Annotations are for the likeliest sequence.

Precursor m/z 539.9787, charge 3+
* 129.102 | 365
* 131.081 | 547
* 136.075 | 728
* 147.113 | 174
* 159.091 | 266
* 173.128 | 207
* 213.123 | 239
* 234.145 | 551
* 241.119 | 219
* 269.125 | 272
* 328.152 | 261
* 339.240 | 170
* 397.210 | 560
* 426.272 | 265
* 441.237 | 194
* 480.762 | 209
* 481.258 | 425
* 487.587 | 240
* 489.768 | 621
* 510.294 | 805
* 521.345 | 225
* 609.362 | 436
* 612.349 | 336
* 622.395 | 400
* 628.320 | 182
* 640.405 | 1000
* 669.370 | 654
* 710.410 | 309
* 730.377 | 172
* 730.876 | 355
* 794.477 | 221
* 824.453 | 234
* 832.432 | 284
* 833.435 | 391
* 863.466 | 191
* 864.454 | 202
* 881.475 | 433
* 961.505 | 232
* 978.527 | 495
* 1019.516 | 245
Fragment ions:
* 147.113 = y1 +K
* 234.145 = y2 +S
* 397.210 = y3 +Y
* 510.294 = y4 +L
* 609.362 = y5 +V
* 710.410 = y6 +T
* 824.453 = y7 +N
* 881.475 = y8 +G
* 441.237 = y8++
* 978.527 = y9 +P
* 489.768 = y9++
* 339.240 = b3 +KPL
* 426.272 = b4 +S
* 640.405 = b6 +IT
* 794.477 = b8 +PG
* 129.102 = y1-H2O
* 863.466 = y8-H2O
* 864.454 = y8-NH3
* 961.505 = y9-NH3
* 480.762 = y9-H2O++
* 481.258 = y9-NH3++
* 521.345 = b5-H2O
* 622.395 = b6-H2O
* 269.125 = internal PGN
* 136.075 = Imm-Y
Call: KPLSITPGNTVLYSK (secure, 99%)
Molecular formula: C74H124N18O22 | Monoisotopic mass: 1616.9138 Da | Error: +0.3 ppm | Share of listed intensity explained: 68% | Bond coverage: 11 of 14 | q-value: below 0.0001 | Protein match: 20 kDa chaperonin, chloroplastic (KIW84_040675, A0A9D4X7V9) | Position in protein: 212-226 | Protein's organism: Pisum sativum | Observed mass: 1616.914 Da

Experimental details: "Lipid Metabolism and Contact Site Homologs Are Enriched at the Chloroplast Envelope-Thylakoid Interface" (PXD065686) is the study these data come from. The biological material was derived from Lathyrus oleraceus. Conditions of this sample: material: chloroplast membrane fraction; extract: sucrose gradient membrane fraction, in-gel tryptic digest. Proteolysis: trypsin. Acquired on Orbitrap Eclipse.